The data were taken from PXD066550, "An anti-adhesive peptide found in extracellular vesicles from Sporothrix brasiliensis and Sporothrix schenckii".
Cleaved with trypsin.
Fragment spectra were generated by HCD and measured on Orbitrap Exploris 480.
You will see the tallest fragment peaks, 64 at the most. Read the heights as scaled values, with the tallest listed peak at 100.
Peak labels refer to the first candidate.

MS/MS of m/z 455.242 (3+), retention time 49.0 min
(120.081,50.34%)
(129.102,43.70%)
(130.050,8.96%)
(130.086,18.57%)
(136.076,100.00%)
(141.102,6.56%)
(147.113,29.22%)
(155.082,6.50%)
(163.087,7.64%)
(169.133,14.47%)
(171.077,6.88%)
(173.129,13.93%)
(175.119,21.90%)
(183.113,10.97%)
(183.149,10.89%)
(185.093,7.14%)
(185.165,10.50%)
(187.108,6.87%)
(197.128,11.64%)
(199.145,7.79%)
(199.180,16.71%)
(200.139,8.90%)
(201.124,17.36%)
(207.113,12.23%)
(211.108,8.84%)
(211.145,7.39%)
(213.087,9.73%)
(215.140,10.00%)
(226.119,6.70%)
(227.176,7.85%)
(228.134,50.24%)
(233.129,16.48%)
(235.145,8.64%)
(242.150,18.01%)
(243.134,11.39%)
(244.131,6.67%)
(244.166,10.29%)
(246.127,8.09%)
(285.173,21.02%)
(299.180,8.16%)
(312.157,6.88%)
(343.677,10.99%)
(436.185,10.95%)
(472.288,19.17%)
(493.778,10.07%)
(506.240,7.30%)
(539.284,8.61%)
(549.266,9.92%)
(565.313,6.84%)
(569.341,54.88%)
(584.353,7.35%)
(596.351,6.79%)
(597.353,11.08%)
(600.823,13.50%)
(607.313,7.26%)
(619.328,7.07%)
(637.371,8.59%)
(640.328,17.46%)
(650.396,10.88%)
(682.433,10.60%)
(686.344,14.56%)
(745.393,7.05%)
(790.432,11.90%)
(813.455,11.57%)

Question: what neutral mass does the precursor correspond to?
That works out to 1362.704 Da: (m/z − 1.00728) × 3.

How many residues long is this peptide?
11 amino acid residues.

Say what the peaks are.
136.076  immonium Y
129.102  y1-H2O
147.113  y1
130.086  y1-NH3
600.823  y10++
207.113  a2
436.185  y3
549.266  y4
506.240  b4
619.328  b5
745.393  y6
565.313  y9++

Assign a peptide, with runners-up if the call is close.
YADRIPVIC(+57.02)EK (confidence 99%)

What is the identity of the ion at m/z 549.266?
m/z 549.266 represents y4, namely the last 4 residues (ICEK), charge 1+.

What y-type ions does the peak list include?
y1, y3, y4, y6, y9 and y10.

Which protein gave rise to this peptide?
Autophagy-related protein (ATG8, A0ABP0CDS4, Sporothrix eucalyptigena), residues 25 to 35.

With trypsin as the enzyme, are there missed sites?
1 altogether: after R4.